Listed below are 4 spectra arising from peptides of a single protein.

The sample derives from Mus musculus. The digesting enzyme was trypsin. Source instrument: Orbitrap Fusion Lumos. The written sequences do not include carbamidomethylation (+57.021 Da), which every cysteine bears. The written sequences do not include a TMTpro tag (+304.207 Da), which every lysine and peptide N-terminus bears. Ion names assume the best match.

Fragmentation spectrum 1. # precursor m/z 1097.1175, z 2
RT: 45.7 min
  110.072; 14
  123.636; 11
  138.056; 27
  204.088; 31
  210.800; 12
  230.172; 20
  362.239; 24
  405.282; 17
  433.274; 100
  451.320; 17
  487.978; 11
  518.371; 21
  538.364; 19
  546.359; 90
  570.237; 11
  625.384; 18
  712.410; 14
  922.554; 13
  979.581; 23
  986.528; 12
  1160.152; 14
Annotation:
y1	451.32
y3	625.38
y4	712.41
y6	922.55
y7	979.58
b1	362.24
b2	433.27
b3	546.36
a2	405.28
Putative IDs:
1. GAIPWGNDVGPLSSSK, probability 99%

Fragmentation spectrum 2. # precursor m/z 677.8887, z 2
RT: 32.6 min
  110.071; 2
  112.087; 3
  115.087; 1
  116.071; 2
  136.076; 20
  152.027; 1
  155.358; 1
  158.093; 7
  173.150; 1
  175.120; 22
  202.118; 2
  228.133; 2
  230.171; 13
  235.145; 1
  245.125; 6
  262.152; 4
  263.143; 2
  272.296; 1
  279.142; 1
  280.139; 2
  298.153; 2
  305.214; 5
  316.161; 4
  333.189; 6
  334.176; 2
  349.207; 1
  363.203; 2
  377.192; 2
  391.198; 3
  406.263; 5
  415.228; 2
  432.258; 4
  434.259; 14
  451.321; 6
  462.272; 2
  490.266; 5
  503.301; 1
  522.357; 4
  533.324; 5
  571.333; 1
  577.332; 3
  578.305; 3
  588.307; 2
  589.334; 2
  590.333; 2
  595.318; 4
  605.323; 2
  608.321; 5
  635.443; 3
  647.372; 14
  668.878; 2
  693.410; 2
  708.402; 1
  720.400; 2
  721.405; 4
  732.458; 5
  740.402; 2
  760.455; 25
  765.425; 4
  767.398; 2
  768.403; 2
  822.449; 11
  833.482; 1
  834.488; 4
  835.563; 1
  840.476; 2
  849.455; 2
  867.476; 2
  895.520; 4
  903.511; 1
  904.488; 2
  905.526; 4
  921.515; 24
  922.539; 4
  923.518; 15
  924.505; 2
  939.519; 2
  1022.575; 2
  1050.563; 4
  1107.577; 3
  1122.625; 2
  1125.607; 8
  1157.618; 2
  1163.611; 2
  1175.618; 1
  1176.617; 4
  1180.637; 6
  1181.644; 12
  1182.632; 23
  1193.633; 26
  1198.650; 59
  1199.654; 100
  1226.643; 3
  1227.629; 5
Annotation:
y1	175.12
y2	262.15
y3	333.19
y4	432.26
y5	595.32
y6	708.40
y7	765.43
y8	822.45
y9	921.52
b1	434.26
b2	533.32
b4	647.37
b5	760.46
b6	923.52
b7	1022.58
y1-NH3	158.09
y2-NH3	245.13
y3-NH3	316.16
y4-NH3	415.23
y5-NH3	578.31
y9-H2O	903.51
y9-NH3	904.49
a1	406.26
a5	732.46
a6	895.52
precursor-H2O++	668.88
int GGL	228.13
int GLY	334.18
int GGLY	391.20
Imm-R-NH3	112.09
Imm-Y	136.08
tag ion	305.21
Putative IDs:
1. EVGGLYVASR, probability 99%
Apparently also in the isolation window: ESSILAK (2+, m/z 678.43): y1 451.32, y2 522.36, b3 608.32, y3 635.44, b4 721.41, b5 834.49, y5 835.56, b6 905.53

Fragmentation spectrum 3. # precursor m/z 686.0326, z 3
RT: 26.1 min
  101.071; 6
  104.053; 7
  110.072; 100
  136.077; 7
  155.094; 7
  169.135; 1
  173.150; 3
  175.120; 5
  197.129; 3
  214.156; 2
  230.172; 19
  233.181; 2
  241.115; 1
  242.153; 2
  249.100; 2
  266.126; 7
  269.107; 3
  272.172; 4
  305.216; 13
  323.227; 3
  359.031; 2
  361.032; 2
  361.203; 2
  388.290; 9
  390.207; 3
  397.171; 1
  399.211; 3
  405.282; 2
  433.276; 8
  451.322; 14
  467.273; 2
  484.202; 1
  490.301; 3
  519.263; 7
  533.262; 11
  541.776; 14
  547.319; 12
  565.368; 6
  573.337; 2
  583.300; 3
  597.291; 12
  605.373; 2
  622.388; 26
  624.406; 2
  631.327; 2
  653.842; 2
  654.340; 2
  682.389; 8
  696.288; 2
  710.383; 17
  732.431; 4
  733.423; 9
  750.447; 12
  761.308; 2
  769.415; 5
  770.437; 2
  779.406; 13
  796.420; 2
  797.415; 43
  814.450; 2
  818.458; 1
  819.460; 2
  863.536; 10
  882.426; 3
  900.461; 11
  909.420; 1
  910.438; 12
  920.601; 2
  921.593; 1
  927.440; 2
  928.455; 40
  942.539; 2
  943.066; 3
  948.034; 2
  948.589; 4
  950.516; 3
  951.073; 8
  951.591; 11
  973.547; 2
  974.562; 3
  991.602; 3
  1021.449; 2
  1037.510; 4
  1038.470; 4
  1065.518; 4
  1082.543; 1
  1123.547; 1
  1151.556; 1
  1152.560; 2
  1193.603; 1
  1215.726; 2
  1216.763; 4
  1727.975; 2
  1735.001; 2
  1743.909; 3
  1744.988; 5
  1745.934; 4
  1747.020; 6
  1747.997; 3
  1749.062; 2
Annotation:
y1	451.32
y2	565.37
y3	622.39
y4	750.45
y5	863.54
y6	991.60
b1	433.28
b2	490.30
b3	547.32
b4	710.38
b5	797.42
b6	928.46
b7	1065.52
b7++	533.26
b8++	597.29
b9++	653.84
y4-NH3	733.42
y6-NH3	974.56
b5-H2O	779.41
b6-H2O	910.44
a1	405.28
a4	682.39
a6	900.46
int QL-CO	214.16
int MH-CO	241.12
int QL	242.15
int HQ	266.13
int MH	269.11
int MHQ	397.17
int SMHQ	484.20
Imm-Q	101.07
Imm-M	104.05
Imm-H	110.07
Imm-Y	136.08
tag ion	305.22
b9++ isotope	654.34
Putative IDs:
1. QGGYSMHQLQGNK, probability 90%

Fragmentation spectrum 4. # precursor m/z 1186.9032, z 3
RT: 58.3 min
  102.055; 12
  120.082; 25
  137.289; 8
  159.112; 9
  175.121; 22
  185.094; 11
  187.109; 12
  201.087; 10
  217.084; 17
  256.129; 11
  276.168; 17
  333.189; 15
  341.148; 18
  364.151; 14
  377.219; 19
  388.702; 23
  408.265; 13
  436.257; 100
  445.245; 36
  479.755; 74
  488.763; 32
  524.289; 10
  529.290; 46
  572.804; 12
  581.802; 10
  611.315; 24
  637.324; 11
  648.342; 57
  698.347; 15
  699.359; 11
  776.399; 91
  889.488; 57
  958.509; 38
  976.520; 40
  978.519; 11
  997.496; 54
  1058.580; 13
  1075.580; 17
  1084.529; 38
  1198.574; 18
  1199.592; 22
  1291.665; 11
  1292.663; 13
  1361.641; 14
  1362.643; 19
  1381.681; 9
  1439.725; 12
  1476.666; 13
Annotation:
y1	175.12
y2	276.17
y3	377.22
y4	524.29
y5	611.32
y6	698.35
y9	997.50
y10	1084.53
y11	1198.57
y12	1361.64
y13	1476.67
b1	436.26
b3	648.34
b4	776.40
b5	889.49
b6	976.52
b7	1075.58
b9	1291.67
b6-H2O	958.51
a1	408.27
int SV-CO	159.11
int SP	185.09
int SV	187.11
int AE	201.09
int SE	217.08
int PDQ	341.15
int SEF	364.15
Imm-E	102.06
Imm-F	120.08
b9 isotope	1292.66
y12 isotope	1362.64
Putative IDs:
1. MPDQISVSEFIAETTEDYNSPTTSSFTTR, probability 99%

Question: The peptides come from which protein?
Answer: Arf-GAP with SH3 domain, ANK repeat and PH domain-containing protein 1 (Asap1, Q9QWY8).

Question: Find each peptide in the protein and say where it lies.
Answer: MPDQISVSEFIAETTEDYNSPTTSSFTTR (21-49), EVGGLYVASR (303-312), QGGYSMHQLQGNK (324-336), GAIPWGNDVGPLSSSK (868-883).

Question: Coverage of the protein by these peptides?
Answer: Coverage = 68/1147 residues = 6%.